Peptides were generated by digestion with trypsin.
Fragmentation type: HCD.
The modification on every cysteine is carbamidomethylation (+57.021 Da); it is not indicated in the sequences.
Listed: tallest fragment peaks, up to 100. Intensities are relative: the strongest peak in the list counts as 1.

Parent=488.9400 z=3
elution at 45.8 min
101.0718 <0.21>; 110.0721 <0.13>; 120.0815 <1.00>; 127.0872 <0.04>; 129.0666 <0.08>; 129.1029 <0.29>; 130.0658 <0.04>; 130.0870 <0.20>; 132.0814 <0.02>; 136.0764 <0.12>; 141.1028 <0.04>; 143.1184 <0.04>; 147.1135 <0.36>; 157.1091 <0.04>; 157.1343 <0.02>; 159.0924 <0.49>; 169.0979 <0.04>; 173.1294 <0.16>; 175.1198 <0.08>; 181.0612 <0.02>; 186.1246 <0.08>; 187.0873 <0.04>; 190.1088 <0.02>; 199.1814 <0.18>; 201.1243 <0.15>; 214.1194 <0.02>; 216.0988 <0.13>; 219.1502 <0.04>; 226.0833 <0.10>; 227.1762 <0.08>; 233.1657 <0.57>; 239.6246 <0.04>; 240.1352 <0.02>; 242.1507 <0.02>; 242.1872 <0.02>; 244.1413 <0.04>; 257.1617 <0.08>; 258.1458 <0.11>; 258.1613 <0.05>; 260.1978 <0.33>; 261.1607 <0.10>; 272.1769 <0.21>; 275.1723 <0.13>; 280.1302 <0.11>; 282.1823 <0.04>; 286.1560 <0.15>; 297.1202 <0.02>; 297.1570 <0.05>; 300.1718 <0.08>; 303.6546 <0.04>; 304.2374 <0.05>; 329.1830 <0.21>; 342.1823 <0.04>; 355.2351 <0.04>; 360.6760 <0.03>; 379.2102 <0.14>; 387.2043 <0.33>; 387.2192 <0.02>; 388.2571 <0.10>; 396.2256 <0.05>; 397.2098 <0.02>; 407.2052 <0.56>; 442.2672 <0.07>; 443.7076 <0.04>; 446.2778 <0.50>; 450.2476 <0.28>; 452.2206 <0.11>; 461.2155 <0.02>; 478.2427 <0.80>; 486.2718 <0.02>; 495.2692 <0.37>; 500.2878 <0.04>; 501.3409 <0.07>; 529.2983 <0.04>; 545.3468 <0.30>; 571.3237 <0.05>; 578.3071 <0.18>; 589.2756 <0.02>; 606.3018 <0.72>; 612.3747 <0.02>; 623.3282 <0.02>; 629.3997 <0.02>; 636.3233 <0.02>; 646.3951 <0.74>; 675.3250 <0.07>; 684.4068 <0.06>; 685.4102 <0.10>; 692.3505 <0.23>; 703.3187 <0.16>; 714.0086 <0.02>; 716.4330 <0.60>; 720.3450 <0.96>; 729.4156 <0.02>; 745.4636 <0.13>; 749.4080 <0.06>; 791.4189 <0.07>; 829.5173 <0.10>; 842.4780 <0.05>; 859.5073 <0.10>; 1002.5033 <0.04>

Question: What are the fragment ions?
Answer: y1 147.11, y2 260.20, y3 446.28, y4 545.35, y5 646.40, y6 745.46, y7 859.51, b2 244.14, b3 407.21, b4 478.24, b4^2 239.62, b5 606.30, b5^2 303.65, b6 720.35, b6^2 360.68, y1-18 129.10, y1-17 130.09, y2-18 242.19, y7-17 842.48, b4-17 461.22, b5-17 589.28, b6-17 703.32, b8-17^2 452.22, b9-17 1002.50, a3 379.21, a4 450.25, a5 578.31, a6 692.35, int(VT-28) 173.13, int(NV-28) 186.12, int(VT) 201.12, int(NV) 214.12, int(VW-28) 258.16, int(WI-28) 272.18, int(VW) 286.16, int(WI) 300.17, int(TVW) 387.20, int(VTVW) 486.27, int(TVWI) 500.29, imm. Q 101.07, imm. Y 136.08, imm. W 159.09

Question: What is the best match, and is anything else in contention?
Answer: RSYAQNVTVWIK, 0.99

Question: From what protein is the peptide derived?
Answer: Integrator complex subunit 14 (INTS14, Q96SY0), residues 397 to 408.

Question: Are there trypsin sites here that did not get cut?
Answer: The peptide has 1, after R1.

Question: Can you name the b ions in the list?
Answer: b2, b3, b4, b5 and b6.

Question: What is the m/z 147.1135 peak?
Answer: Peak at m/z 147.1135, assigned y1: the last residue (K), charge 1+.